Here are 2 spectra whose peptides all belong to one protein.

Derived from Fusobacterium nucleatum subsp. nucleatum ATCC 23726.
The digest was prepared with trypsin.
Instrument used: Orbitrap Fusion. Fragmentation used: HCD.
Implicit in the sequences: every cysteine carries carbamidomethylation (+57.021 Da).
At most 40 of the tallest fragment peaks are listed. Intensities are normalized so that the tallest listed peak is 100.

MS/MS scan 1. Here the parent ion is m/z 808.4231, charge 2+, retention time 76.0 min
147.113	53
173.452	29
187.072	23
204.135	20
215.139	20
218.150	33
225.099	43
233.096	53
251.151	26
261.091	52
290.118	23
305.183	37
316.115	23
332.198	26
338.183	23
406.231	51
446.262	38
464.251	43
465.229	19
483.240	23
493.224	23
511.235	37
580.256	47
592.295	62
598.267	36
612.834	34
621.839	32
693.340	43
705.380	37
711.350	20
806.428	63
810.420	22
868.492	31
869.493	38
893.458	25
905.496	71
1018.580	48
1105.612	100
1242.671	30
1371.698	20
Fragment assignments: y1 +K at 147.113; y2 +A at 218.150; y3 +S at 305.183; y4 +T at 406.231; y6 +GE at 592.295; y7 +L at 705.380; y8 +T at 806.428; y9 +V at 905.496; y10 +I at 1018.580; y11 +S at 1105.612; y12 +H at 1242.671; y12(2+) at 621.839; b2 +EM at 261.091; b4 +IH at 511.235; b5 +S at 598.267; b6 +I at 711.350; b7 +V at 810.420; y12-H2O(2+) at 612.834; b4-H2O at 493.224; b5-H2O at 580.256; b6-H2O at 693.340; b8-H2O at 893.458; a2 at 233.096; a4 at 483.240; int. GE at 187.072; int. TL at 215.139; int. HS at 225.099; int. IH at 251.151; int. IHS at 338.183
Plausible peptides: {"EMIHSIVTLGETSAK": "99%"}

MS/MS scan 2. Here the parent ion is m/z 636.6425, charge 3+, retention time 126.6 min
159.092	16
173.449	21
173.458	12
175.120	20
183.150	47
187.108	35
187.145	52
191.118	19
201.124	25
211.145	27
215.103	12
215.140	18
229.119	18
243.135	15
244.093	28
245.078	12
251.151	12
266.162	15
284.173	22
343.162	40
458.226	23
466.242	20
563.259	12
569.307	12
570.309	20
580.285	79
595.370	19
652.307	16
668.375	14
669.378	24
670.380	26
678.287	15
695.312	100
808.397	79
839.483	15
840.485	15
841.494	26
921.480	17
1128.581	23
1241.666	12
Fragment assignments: y1 +R at 175.120; y4 +GFS at 466.242; y5 +N at 580.285; y6 +D at 695.312; y7 +I at 808.397; y8 +I at 921.480; b2 +TI at 215.140; b4 +NE at 458.226; y5-NH3 at 563.259; y6-NH3 at 678.287; a2 at 187.145; int. EV-CO at 201.124; int. EV at 229.119; int. EI at 243.135; int. NE at 244.093; int. DE at 245.078; int. NEV at 343.162; immonium W at 159.092
Plausible peptides: {"TINEVWDEIIDNGFSR": "99%"}

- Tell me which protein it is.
  HlyC/CorC family transporter (HMPREF0397_0525, D5RBE0).

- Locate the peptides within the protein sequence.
  EMIHSIVTLGETSAK (182-196), TINEVWDEIIDNGFSR (213-228).

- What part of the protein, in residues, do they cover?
  Covered residues: 31/416 (7%).